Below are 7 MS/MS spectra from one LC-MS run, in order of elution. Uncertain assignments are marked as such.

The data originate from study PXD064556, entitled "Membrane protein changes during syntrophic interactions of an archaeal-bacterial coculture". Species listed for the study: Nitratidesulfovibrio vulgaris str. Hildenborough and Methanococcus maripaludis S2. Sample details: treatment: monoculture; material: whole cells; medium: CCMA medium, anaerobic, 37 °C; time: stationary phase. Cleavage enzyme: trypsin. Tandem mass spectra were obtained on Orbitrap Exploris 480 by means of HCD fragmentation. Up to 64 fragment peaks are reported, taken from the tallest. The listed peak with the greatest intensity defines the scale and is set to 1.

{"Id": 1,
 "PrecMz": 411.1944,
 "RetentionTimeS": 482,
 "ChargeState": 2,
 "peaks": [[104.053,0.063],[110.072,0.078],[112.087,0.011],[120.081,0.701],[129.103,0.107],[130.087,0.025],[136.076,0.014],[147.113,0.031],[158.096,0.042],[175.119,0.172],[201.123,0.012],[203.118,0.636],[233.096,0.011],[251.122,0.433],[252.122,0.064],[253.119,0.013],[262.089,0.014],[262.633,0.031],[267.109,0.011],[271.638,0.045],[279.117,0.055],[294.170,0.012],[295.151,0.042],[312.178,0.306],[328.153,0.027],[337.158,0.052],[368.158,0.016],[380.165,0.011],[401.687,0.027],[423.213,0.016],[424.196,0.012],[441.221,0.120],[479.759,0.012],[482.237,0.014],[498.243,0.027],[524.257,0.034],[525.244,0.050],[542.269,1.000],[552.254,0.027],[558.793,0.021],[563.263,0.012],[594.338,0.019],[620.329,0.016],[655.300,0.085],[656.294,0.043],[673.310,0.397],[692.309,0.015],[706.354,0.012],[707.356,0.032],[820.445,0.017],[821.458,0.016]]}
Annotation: nothing assigned
Peptide candidates: unassigned
Measured neutral mass: 820.374 Da

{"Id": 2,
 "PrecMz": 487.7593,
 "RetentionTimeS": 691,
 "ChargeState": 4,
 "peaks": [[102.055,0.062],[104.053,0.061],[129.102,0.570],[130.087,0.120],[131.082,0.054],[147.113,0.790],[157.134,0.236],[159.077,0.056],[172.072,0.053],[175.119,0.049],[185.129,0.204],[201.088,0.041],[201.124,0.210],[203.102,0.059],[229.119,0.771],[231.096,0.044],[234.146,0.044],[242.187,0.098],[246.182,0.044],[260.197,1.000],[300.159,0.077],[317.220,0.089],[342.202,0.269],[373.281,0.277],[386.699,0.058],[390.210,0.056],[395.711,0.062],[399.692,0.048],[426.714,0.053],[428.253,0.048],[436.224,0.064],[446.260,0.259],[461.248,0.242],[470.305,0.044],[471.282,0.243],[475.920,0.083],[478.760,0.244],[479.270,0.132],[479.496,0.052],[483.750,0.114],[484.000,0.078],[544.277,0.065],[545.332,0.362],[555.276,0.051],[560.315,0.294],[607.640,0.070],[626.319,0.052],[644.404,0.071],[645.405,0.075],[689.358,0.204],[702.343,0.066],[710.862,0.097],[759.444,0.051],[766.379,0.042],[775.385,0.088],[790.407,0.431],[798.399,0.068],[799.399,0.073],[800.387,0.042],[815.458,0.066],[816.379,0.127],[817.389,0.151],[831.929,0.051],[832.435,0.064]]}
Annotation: nothing assigned
Peptide candidates: no confident match
Measured neutral mass: 1947.008 Da
A peptide near this m/z would explain some peaks: ALTEVAQSR/2 at m/z 487.77, with 175.119 (y1), 185.129 (b2), 390.210 (y3), 461.248 (y4), 560.315 (y5), 689.358 (y6), 790.407 (y7)

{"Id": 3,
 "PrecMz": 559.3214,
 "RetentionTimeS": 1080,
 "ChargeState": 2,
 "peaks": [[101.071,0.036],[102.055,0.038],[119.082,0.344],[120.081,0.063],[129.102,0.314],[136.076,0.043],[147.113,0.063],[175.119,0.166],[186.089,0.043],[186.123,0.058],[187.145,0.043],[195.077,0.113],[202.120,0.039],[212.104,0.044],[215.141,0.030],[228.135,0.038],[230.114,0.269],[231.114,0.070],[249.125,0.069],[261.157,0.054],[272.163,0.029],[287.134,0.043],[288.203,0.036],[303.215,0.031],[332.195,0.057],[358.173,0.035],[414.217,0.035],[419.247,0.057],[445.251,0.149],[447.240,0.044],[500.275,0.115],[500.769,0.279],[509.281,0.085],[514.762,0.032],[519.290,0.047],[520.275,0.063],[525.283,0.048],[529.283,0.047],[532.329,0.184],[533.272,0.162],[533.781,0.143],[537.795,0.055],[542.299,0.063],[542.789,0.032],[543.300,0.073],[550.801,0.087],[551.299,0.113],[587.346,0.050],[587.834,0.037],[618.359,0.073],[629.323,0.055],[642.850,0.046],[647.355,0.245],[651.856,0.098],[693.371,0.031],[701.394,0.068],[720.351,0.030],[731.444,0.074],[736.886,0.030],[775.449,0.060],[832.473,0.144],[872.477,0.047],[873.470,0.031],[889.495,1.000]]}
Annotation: 147.113 (y1), 303.215 (y2), 519.290 (y4), 618.359 (y5), 731.444 (y6), 129.102 (y1-H2O)
Peptide candidates:
- KNGSIVDTRK (0.80)
Measured neutral mass: 1116.628 Da

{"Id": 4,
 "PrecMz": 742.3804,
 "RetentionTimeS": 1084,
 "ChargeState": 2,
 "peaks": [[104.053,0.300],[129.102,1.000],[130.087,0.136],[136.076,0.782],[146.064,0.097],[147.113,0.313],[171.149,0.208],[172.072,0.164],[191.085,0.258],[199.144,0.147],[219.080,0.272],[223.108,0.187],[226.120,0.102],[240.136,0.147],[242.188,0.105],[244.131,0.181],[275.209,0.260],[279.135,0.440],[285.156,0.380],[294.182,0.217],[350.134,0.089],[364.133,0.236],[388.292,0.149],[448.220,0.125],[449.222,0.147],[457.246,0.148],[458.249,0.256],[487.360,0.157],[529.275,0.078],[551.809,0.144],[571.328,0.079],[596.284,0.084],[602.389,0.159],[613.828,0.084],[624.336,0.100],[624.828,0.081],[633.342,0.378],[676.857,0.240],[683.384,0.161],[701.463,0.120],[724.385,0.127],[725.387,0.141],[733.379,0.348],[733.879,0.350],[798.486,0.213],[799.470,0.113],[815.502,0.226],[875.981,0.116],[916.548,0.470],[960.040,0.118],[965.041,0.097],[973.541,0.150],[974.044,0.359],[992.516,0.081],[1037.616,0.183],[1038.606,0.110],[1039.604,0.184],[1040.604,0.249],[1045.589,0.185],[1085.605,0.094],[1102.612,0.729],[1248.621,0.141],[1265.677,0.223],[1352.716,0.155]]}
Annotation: nothing assigned
Peptide candidates: none found
Measured neutral mass: 1482.746 Da

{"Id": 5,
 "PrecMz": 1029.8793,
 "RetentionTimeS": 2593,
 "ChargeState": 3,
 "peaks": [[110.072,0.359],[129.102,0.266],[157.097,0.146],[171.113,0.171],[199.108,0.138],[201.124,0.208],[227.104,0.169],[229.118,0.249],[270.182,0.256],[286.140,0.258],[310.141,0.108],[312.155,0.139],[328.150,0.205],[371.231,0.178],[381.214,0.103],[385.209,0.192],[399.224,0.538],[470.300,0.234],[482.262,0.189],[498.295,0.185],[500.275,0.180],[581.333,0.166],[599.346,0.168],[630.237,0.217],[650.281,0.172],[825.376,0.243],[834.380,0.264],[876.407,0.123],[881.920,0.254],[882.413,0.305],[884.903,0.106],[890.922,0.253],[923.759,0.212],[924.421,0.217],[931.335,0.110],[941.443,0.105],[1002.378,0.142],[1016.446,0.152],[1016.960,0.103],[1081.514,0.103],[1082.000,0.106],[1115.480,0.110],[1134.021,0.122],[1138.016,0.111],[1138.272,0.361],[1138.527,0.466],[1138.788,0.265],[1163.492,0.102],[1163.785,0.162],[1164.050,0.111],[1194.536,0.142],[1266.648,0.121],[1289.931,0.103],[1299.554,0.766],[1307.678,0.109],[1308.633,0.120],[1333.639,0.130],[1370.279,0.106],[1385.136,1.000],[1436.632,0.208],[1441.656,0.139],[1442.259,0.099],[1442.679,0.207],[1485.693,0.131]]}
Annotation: nothing assigned
Peptide candidates: unknown
Measured neutral mass: 3086.616 Da

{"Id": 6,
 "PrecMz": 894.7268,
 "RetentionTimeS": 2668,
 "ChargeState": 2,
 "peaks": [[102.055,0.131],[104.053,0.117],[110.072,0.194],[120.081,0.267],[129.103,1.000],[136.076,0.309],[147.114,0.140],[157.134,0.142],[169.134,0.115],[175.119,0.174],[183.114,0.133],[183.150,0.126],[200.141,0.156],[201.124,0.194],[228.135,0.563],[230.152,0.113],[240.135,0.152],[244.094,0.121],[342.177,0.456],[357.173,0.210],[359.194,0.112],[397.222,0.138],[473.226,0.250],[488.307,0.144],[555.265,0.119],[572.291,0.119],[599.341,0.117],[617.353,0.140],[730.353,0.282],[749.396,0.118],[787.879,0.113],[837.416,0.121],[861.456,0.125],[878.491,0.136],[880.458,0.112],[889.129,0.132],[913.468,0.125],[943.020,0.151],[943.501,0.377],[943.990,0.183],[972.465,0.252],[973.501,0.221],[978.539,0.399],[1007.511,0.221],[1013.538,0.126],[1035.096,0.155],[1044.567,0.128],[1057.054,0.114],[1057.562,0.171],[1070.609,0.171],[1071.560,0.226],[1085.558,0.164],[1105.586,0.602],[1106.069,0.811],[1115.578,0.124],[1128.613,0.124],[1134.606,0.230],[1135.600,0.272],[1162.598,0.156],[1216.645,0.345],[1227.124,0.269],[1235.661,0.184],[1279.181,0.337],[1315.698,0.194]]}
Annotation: nothing assigned
Peptide candidates: unidentified
Measured neutral mass: 1787.439 Da

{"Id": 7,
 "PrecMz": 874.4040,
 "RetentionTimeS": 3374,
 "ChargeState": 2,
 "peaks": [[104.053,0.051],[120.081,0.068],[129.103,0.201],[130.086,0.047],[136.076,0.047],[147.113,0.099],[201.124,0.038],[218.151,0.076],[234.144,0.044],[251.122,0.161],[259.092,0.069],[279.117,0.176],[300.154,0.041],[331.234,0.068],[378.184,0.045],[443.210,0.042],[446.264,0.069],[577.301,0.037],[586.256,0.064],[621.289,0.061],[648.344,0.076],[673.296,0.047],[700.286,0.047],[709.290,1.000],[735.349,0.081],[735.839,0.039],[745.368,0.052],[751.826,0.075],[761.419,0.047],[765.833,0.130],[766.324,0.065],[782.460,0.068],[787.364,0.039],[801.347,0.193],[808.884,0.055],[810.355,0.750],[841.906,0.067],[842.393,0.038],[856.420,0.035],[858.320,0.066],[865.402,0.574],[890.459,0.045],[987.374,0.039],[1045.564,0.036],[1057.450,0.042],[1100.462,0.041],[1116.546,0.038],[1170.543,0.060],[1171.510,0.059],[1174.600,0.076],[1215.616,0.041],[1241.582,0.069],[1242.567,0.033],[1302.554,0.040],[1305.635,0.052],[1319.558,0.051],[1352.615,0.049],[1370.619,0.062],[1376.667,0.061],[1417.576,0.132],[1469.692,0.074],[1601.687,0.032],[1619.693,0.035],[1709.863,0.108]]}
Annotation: nothing assigned
Peptide candidates: no confident match
Measured neutral mass: 1746.793 Da